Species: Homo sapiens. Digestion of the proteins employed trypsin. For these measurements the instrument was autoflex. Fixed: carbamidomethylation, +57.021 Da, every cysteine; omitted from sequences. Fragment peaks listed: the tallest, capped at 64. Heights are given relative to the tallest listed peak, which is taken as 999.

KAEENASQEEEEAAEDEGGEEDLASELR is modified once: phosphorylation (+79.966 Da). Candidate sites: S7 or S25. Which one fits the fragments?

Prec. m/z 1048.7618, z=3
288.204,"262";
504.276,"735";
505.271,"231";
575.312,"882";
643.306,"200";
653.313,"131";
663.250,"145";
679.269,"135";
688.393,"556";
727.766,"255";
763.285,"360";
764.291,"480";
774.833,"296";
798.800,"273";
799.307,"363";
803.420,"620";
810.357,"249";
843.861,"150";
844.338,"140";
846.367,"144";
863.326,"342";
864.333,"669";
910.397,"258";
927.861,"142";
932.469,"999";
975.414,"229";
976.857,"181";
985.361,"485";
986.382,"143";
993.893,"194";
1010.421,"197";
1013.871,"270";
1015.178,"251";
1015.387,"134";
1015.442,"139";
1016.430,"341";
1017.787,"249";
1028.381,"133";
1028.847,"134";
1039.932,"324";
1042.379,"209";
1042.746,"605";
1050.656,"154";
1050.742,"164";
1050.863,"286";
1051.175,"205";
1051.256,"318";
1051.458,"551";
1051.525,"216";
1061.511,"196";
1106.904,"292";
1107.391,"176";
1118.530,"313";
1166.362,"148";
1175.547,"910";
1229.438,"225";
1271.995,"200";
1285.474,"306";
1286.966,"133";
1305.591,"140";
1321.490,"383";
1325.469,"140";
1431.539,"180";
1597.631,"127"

Answer: S7 (KAEENAS[Phospho]QEEEEAAEDEGGEEDLASELR). A fit to y5 at 575.312, y8 at 932.469 and y11 at 1175.547 is obtained with S7 and not with S25.

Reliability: secure, 99%
Fragment ions: y2 +LR = 288.204, y4 +SE = 504.276, y5 +A = 575.312, y6 +L = 688.393, y7 +D = 803.420, y8 +E = 932.469, y9 +E = 1061.511, y10 +G = 1118.530, y11 +G = 1175.547, y14^2 +EDE = 774.833, y15^2 +A = 810.357, y17^2 +EA = 910.397, b6 = 643.306, b11 = 1325.469, b11^2 = 663.250, b12^2 +E = 727.766, b13^2 +A = 763.285, b14^2 +A = 798.800, b15^2 +E = 863.326, b17^2 +DE = 985.361, b18^2 +G = 1013.871, b19^2 +G = 1042.379, b20^2 +E = 1106.904, b23^2 +EDL = 1285.474, b17-NH3^2 = 976.857, b24-H3PO4^2 = 1271.995, precursor-H2O^3 = 1042.746, b14^2 iso1 = 799.307